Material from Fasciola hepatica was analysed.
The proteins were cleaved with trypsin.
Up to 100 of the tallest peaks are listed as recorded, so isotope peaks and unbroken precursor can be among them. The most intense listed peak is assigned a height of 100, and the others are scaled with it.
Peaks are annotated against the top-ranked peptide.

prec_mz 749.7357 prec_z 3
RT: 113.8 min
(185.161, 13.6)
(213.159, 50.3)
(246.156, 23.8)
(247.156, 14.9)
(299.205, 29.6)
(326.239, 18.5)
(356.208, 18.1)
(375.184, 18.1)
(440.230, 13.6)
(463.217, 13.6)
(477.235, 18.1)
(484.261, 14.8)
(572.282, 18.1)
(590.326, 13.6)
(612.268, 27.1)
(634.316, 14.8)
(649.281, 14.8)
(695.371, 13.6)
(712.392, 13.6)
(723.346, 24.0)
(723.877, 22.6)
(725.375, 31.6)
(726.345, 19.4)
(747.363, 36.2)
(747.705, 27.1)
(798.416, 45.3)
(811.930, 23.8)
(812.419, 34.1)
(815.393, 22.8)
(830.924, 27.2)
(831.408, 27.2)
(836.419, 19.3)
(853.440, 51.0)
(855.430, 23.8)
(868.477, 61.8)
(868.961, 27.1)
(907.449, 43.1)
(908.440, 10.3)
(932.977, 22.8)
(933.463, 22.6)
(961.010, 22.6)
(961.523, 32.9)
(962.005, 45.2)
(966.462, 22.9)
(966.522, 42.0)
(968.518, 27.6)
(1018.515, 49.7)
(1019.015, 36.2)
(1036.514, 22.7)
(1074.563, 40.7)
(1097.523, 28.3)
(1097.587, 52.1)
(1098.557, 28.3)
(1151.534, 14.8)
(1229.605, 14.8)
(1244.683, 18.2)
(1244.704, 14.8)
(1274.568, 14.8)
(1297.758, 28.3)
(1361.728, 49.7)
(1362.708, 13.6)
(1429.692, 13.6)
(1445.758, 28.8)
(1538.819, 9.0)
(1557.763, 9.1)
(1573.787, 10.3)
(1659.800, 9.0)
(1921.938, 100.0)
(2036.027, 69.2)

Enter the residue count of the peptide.
It has 22 residues.

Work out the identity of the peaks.
477.235 [y4] | 590.326 [y5] | 798.416 [y7] | 1074.563 [y9] | 1244.683 [y11] | 1445.758 [y14] | 1573.787 [y15] | 830.924 [y16^2] | 932.977 [y18^2] | 1921.938 [y19] | 213.159 [b2] | 326.239 [b3] | 185.161 [a2]

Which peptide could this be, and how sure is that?
IVIGGFSQGGSVALYHALTSNR
Probability correct: 0.99

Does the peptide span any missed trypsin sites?
No, none.